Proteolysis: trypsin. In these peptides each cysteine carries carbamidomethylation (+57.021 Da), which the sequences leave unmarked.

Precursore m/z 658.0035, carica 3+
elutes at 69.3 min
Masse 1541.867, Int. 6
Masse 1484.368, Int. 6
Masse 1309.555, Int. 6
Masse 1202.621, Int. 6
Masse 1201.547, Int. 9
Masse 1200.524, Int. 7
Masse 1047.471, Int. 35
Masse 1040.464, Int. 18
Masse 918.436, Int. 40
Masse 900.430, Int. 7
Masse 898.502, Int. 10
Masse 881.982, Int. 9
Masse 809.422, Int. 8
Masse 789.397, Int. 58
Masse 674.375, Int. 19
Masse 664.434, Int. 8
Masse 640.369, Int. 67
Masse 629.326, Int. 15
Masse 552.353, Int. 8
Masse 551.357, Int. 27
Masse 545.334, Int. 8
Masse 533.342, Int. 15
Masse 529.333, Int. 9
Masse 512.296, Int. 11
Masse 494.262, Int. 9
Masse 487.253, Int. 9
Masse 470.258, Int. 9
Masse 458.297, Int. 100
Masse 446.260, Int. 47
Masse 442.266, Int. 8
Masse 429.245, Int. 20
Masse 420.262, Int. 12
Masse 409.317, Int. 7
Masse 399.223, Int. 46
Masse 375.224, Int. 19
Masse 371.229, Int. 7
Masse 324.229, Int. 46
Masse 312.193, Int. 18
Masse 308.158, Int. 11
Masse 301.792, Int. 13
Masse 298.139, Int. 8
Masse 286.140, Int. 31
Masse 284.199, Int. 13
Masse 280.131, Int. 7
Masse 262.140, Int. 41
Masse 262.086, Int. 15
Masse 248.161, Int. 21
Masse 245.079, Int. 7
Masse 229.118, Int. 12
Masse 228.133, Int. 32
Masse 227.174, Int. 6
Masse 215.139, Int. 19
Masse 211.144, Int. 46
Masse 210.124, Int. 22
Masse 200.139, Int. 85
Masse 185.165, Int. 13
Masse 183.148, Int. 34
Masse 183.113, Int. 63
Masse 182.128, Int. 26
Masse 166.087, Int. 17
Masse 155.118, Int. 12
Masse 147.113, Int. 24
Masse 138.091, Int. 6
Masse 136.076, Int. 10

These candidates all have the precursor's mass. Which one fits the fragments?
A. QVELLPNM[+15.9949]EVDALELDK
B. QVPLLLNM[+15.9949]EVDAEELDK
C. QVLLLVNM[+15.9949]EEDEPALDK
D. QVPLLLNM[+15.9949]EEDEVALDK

It's D: QVPLLLNM[+15.9949]EEDEVALDK. Matched b and y fragment ions: 5 for A, 8 for B, 5 for C and 12 for D.

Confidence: 99%
Fragment ions: 147.113 [y_1], 200.139 [a_2], 210.124 [b_2-H2O], 228.133 [b_2], 262.140 [y_2], 284.199 [VAL internal], 308.158 [b_3-NH3], 324.229 [PLL internal], 375.224 [y_3], 399.223 [VALD internal], 420.262 [b_4-H2O], 446.260 [y_4], 533.342 [b_5-H2O], 545.334 [y_5], 551.357 [b_5], 664.434 [b_6], 674.375 [y_6], 789.397 [y_7], 900.430 [y_8-H2O], 918.436 [y_8], 1047.471 [y_9]